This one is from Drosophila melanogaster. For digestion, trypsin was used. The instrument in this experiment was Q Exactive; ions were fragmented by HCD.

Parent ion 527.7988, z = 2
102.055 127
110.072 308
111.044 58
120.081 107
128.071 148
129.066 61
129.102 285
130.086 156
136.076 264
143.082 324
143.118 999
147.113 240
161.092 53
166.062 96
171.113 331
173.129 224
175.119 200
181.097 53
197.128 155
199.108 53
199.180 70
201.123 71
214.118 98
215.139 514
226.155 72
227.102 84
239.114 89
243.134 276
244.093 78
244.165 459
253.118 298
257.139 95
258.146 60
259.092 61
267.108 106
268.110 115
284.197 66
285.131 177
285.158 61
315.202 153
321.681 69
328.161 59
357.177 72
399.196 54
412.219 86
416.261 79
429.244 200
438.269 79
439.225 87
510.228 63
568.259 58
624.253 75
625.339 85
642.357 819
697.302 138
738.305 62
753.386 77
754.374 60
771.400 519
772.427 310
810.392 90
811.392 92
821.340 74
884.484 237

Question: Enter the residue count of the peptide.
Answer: A total of 10 residues.

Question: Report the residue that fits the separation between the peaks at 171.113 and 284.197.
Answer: A difference of 113.084 is observed; it matches leucine or isoleucine (L/I), residue mass 113.084.

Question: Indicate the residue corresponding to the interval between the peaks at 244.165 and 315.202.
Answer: They sit 71.037 apart, and that matches alanine (A) (residue mass 71.037).

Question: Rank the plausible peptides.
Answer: GIIENVNAPK (confidence 99%)

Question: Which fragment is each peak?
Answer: 147.113 y1, 244.165 y2, 315.202 y3, 429.244 y4, 642.357 y6, 321.681 y6++, 771.400 y7, 884.484 y8, 171.113 b2, 284.197 b3, 129.102 y1-H2O, 130.086 y1-NH3, 226.155 y2-H2O, 412.219 y4-NH3, 753.386 y7-H2O, 754.374 y7-NH3, 143.118 a2, 214.118 NV internal, 215.139 IE-CO internal, 243.134 IE internal, 244.093 EN internal, 285.158 VNA internal, 328.161 NVN internal, 357.177 IEN internal, 399.196 NVNA internal, 102.055 immonium E

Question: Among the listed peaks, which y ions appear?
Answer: y1, y2, y3, y4, y6, y7 and y8.

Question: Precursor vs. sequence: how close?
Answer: Taking 527.7982 as the calculated m/z, the error equals +1.1 ppm.

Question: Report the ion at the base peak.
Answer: The peak at m/z 143.118 is assigned to a2, which represents the first 2 residues (GI), charge 1+, minus CO.